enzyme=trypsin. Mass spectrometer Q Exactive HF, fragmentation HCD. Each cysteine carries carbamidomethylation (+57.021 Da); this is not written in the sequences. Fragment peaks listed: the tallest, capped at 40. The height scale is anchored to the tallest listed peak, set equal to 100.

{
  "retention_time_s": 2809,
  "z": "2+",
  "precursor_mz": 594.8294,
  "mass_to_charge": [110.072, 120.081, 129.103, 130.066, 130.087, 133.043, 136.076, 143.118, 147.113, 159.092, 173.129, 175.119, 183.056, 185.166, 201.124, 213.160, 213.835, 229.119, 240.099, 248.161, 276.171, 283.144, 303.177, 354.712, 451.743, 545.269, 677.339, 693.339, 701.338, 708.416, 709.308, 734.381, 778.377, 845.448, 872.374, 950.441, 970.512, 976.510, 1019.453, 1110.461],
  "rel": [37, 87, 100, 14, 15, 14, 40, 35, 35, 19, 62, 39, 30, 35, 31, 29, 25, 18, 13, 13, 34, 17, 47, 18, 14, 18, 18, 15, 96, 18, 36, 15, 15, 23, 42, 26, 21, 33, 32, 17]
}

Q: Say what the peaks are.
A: 120.081: imm F | 159.092: imm W | 175.119: y1 | 185.166: a2 | 213.160: b2 | 303.177: y2 | 701.338: y5 | 976.510: y7

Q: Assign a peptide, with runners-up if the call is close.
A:
* LVFKPWDQR [highly likely]